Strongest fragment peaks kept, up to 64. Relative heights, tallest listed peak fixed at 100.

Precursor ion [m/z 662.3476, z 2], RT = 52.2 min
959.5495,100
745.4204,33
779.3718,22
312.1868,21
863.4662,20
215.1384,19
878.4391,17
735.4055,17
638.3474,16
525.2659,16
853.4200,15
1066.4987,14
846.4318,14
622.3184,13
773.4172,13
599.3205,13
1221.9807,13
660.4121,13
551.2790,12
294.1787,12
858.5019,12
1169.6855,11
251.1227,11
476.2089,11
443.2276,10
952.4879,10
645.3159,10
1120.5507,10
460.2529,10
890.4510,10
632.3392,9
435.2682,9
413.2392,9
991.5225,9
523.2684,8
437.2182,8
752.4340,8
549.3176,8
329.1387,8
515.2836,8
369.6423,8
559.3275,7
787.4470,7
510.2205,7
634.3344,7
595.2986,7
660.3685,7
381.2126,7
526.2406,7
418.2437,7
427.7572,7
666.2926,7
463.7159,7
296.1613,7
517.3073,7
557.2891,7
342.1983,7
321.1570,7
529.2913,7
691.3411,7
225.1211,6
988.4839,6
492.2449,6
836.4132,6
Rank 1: ELAFQLAEQFK
Estimated probability: 99%
Mods: none
Molecular formula: C62H94N14O18
Mass error: -4.8 ppm
Matched intensity: 23%
Bond coverage: 5 of 10
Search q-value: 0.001
Residues the ladder does not order: E1-F4, E8-Q9, F10-K11
Ions assigned:
959.5495,100 "?"
745.4204,33 "a7"
779.3718,22 "?"
312.1868,21 "?"
863.4662,20 "y7"
215.1384,19 "a2"
878.4391,17 "?"
735.4055,17 "y6"
638.3474,16 "?"
525.2659,16 "?"
853.4200,15 "?"
1066.4987,14 "?"
846.4318,14 "y7-NH3"
622.3184,13 "y5"
773.4172,13 "b7"
599.3205,13 "?"
1221.9807,13 "?"
660.4121,13 "?"
551.2790,12 "y4"
294.1787,12 "y2"
858.5019,12 "?"
1169.6855,11 "?"
251.1227,11 "?"
476.2089,11 "?"
443.2276,10 "b4-H2O"
952.4879,10 "?"
645.3159,10 "?"
1120.5507,10 "?"
460.2529,10 "?"
890.4510,10 "?"
632.3392,9 "?"
435.2682,9 "?"
413.2392,9 "?"
991.5225,9 "?"
523.2684,8 "?"
437.2182,8 "?"
752.4340,8 "?"
549.3176,8 "?"
329.1387,8 "?"
515.2836,8 "?"
369.6423,8 "?"
559.3275,7 "?"
787.4470,7 "?"
510.2205,7 "?"
634.3344,7 "?"
595.2986,7 "?"
660.3685,7 "?"
381.2126,7 "?"
526.2406,7 "?"
418.2437,7 "?"
427.7572,7 "?"
666.2926,7 "?"
463.7159,7 "?"
296.1613,7 "b3-H2O"
517.3073,7 "?"
557.2891,7 "?"
342.1983,7 "?"
321.1570,7 "?"
529.2913,7 "?"
691.3411,7 "?"
225.1211,6 "b2-H2O"
988.4839,6 "?"
492.2449,6 "?"
836.4132,6 "?"

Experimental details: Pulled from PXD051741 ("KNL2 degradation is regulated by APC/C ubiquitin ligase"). Sample source (organism): Arabidopsis thaliana. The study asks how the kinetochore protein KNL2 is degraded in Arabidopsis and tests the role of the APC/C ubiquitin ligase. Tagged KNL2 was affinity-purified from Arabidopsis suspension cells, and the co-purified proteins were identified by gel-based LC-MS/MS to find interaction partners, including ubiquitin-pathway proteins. The sample: extract: IgG bead affinity purification, in-gel tryptic digest. enzyme=trypsin. What were the spectra measured on? maXis.